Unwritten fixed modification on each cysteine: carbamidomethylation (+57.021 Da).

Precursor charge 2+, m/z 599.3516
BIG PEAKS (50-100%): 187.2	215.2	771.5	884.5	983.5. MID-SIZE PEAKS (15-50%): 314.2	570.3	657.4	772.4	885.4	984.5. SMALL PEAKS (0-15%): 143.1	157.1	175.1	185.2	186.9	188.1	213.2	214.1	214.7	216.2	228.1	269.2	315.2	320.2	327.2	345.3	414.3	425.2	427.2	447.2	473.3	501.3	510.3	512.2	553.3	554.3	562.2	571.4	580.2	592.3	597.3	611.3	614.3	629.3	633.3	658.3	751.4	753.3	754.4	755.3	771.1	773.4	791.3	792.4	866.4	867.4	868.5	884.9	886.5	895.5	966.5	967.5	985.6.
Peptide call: TLVINSPQGLR
Match confidence: very strong
Modifications: none
Elemental formula: C52H92N16O16
Calculated mass: 1196.6877 Da
Precursor mass error: +0.8 ppm
Share of listed intensity explained: 78%
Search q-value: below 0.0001
Protein's organism: Trichodesmium erythraeum
Measured neutral mass: 1196.689 Da
Order taken from the database: T1-L2, G9-L10
Ion assignments:
157.1  y1-H2O
175.1  y1
187.2  a2
215.2  b2
314.2  b3
327.2  y3-H2O
345.3  y3
427.2  b4
473.3  y4
553.3  y5-NH3
554.3  y5-NH3 M+1
570.3  y5
571.4  y5 M+1
611.3  b6-NH3
657.4  y6
658.3  y6 M+1
753.3  y7-H2O
754.4  y7-NH3
755.3  y7-NH3 M+1
771.5  y7
772.4  y7 M+1
866.4  y8-H2O
884.5  y8
966.5  y9-NH3
983.5  y9
984.5  y9 M+1

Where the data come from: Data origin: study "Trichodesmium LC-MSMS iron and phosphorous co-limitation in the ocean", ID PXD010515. Taxonomy: Trichodesmium erythraeum IMS101. Experimental condition: strain: IMS101. enzyme=trypsin. Source instrument: Orbitrap Fusion. Low-resolution MS/MS; allow 0.5 m/z on fragment masses.